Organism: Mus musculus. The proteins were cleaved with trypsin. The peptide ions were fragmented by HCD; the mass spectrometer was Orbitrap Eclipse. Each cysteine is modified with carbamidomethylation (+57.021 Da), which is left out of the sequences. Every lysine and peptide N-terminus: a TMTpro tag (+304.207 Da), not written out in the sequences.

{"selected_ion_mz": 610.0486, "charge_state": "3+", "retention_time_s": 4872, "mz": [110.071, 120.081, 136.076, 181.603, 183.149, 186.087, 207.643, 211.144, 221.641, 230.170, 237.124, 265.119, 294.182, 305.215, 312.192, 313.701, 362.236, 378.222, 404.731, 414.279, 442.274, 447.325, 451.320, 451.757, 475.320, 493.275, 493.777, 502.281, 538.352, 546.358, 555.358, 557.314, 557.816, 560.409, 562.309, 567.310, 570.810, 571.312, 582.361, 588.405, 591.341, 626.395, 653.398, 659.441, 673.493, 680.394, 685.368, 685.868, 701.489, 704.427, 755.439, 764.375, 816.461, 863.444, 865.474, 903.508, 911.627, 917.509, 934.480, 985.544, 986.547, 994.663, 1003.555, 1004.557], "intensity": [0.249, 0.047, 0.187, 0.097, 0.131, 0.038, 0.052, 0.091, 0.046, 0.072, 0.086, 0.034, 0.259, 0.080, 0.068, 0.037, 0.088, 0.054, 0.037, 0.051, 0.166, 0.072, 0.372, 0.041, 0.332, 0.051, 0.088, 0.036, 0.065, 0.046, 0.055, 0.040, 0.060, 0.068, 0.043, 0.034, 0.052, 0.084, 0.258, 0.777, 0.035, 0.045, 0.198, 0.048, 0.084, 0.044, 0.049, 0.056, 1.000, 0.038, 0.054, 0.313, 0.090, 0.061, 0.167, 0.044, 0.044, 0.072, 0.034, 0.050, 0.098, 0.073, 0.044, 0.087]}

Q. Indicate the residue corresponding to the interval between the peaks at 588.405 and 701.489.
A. Gap: 113.084 | Match: leucine or isoleucine (L/I) | Residue mass: 113.084

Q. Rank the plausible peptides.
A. GLLLPLTYAMK
Probability: 99%

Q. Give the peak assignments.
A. 701.489 b4; 588.405 b3; 451.320 y1; 475.320 b2; 294.182 internal-PLT-H2O; 582.361 y2; 653.398 y3; 136.076 imm. Y; 183.149 internal-LP-CO; 211.144 internal-LP; 816.461 y4; 362.236 b1; 237.124 internal-TY-CO; 673.493 a4; 305.215 tag ion; 994.663 b7-H2O; 917.509 y5; 447.325 a2; 560.409 a3; 312.192 internal-PLT; 911.627 b6; 265.119 internal-TY

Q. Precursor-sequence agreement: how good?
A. The calculated m/z comes out at 610.0469, for an error of +2.8 ppm.

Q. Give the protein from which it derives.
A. Cytochrome c1, heme protein, mitochondrial (Cyc1, Q9D0M3), residues 297 to 307.

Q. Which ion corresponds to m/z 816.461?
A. That peak, m/z 816.461, is y4: the last 4 residues (YAMK), charge 1+.